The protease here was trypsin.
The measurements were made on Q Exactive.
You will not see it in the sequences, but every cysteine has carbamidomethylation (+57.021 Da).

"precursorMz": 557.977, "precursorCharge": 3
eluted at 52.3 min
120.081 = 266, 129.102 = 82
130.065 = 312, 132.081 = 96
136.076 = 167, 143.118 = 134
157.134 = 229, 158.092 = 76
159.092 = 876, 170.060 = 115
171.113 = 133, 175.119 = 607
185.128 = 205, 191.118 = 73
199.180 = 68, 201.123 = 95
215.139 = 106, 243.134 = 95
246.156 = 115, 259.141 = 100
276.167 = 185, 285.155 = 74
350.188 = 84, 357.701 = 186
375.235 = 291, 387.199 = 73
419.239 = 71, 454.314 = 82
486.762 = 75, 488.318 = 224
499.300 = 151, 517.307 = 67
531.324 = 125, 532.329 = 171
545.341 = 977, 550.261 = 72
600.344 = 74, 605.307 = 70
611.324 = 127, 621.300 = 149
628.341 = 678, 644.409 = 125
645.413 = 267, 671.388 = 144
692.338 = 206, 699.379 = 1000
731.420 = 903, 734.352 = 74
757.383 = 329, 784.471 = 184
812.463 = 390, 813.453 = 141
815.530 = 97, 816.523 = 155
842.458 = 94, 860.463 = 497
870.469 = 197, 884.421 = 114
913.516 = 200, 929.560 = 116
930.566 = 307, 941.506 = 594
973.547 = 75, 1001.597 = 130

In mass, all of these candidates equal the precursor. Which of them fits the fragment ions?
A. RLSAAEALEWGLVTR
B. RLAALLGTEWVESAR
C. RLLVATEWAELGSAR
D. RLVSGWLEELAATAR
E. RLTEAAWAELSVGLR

Option A.

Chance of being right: 0.99
Annotated peaks: 175.119 [y1 +R], 276.167 [y2 +T], 375.235 [y3 +V], 488.318 [y4 +L], 545.341 [y5 +G], 731.420 [y6 +W], 860.463 [y7 +E], 973.547 [y8 +L], 499.300 [b5], 628.341 [b6 +E], 699.379 [b7 +A], 812.463 [b8 +L], 941.506 [b9 +E], 158.092 [y1-NH3], 259.141 [y2-NH3], 357.701 [y6-NH3 2+], 842.458 [y7-H2O], 600.344 [a6], 671.388 [a7], 784.471 [a8], 913.516 [a9], 143.118 [int. GL-CO], 157.134 [int. AL-CO], 171.113 [int. GL], 185.128 [int. AL], 201.123 [int. LS], 215.139 [int. LE-CO], 243.134 [int. LE], 159.092 [imm(W)]